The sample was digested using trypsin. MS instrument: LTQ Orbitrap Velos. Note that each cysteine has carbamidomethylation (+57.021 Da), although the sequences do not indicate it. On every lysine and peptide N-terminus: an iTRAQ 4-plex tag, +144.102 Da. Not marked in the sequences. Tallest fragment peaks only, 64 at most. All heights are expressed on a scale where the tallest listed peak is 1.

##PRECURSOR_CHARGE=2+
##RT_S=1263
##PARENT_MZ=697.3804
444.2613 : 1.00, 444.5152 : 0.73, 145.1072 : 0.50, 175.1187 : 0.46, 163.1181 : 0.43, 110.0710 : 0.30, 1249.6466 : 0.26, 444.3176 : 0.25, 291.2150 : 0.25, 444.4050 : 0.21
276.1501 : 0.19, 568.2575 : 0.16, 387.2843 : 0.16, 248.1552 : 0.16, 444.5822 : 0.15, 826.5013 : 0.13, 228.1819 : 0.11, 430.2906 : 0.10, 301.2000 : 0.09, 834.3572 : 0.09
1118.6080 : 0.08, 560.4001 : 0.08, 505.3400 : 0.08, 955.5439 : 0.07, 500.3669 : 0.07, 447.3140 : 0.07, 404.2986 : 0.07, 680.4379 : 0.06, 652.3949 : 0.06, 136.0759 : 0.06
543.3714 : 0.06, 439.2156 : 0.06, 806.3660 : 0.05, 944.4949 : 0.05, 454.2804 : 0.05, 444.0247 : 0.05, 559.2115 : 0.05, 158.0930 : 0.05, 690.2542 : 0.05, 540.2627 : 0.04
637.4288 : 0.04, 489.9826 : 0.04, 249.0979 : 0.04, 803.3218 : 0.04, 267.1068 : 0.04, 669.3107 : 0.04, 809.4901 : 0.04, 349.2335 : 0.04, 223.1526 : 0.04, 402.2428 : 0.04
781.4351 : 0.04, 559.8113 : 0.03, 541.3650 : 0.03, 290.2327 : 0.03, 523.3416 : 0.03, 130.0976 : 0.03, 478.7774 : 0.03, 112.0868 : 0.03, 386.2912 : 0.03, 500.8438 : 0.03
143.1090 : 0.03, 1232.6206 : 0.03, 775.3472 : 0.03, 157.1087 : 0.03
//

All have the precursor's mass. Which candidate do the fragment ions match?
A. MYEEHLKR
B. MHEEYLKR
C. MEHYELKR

Which one? A, MYEEHLKR. Per candidate, the matched b and y ions number 12 for A, 7 for B and 7 for C.

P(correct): 99%
Peak assignments: 175.1187 [y1], 447.3140 [y2], 560.4001 [y3], 349.2335 [y4++], 826.5013 [y5], 955.5439 [y6], 1118.6080 [y7], 559.8113 [y7++], 276.1501 [b1], 439.2156 [b2], 568.2575 [b3], 834.3572 [b5], 157.1087 [y1-H2O], 158.0930 [y1-NH3], 430.2906 [y2-NH3], 543.3714 [y3-NH3], 680.4379 [y4-NH3], 248.1552 [a1], 540.2627 [a3], 806.3660 [a5], 559.2115 [int(YEEH)], 652.3949 [int(EHLK)], 110.0710 [imm(H)], 112.0868 [imm(R-NH3)], 136.0759 [imm(Y)]